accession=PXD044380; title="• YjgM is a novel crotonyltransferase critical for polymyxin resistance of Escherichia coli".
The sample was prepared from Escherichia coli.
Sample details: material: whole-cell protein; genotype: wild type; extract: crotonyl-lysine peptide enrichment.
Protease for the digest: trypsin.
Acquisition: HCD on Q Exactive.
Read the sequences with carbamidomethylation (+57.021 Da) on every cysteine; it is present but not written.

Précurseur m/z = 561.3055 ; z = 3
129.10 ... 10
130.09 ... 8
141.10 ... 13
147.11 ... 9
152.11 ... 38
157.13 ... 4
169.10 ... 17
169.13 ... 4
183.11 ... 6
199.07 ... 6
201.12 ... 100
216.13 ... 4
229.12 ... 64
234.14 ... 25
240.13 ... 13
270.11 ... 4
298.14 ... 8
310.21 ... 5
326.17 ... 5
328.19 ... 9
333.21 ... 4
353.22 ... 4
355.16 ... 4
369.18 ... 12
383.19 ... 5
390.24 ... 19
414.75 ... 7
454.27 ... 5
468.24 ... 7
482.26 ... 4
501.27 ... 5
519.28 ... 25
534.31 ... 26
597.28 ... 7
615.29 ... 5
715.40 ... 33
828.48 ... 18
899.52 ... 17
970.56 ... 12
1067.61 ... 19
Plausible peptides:
1) DLVESAPAALK(cr)EGVSK - very strong, 99%
Modifications: crotonylation on K11; Formula: C74H124N18O26; Mass error: +0.7 ppm; Intensity explained: 84%; Backbone bonds with an ion: 12 of 15; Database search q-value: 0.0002; Protein: Large ribosomal subunit protein bL12 (rplL, P0A7K4); Protein positions: 86-101; Species: Escherichia coli
Peak labels: y1 at 147.11 | y2 at 234.14 | y3 at 333.21 | y4 at 390.24 | y5 at 519.28 | y6 at 715.40 | y7 at 828.48 | y7^2+ at 414.75 | y8 at 899.52 | y9 at 970.56 | y10 at 1067.61 | y10^2+ at 534.31 | b2 at 229.12 | b3 at 328.19 | b6 at 615.29 | y1-H2O at 129.10 | y1-NH3 at 130.09 | y2-H2O at 216.13 | y5-H2O at 501.27 | b6-H2O at 597.28 | a2 at 201.12 | internal AP-CO at 141.10 | internal AP at 169.10 | internal APA at 240.13 | internal LK(cr) at 310.21 | internal K(cr)E at 326.17 | internal PAAL at 353.22 | internal K(cr)EG at 383.19 | internal K(cr)EGV at 482.26